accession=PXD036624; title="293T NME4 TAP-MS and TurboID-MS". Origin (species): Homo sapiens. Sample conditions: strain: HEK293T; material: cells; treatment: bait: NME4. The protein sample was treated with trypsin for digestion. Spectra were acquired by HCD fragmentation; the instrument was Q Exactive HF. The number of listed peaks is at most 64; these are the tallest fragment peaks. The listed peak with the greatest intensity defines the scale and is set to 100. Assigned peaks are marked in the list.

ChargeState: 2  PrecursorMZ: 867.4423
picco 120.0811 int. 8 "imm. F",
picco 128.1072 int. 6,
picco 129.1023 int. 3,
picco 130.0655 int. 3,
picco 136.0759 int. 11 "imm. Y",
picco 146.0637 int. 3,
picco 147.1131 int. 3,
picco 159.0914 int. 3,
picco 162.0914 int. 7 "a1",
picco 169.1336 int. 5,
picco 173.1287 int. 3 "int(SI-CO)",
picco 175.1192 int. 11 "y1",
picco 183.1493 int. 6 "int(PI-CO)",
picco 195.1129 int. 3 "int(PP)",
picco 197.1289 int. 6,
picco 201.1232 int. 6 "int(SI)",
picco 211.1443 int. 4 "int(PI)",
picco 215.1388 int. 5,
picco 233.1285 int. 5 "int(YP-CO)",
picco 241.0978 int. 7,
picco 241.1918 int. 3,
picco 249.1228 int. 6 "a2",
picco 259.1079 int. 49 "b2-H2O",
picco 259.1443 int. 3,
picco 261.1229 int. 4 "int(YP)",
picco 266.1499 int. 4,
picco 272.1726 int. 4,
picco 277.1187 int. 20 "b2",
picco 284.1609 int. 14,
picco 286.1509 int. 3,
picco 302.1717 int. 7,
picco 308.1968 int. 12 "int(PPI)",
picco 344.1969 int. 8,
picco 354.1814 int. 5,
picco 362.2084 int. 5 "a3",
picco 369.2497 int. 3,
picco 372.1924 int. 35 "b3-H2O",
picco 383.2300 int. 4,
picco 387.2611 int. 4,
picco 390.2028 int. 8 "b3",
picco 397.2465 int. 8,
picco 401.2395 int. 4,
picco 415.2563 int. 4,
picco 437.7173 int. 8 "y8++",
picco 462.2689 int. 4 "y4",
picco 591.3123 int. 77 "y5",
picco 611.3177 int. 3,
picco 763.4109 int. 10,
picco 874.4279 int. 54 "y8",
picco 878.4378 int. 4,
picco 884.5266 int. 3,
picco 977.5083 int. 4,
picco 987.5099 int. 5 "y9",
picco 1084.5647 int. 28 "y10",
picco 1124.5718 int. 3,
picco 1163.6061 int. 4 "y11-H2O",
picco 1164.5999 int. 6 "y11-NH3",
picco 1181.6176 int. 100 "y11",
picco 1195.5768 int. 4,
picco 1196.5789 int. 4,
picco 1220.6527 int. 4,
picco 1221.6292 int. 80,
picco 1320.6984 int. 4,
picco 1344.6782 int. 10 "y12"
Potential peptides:
1. (ac)-FSIYPPIPGEESSLR (85%)
Modifications: acetylation on the N-terminus | Formula: C80H120N18O25 | Backbone bonds with an ion: 9 of 14 | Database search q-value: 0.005 | Protein's organism: Homo sapiens | Neutral mass: 1732.870 Da | Residues whose order the peaks leave open: F1-S2, P8-E10, S12-L14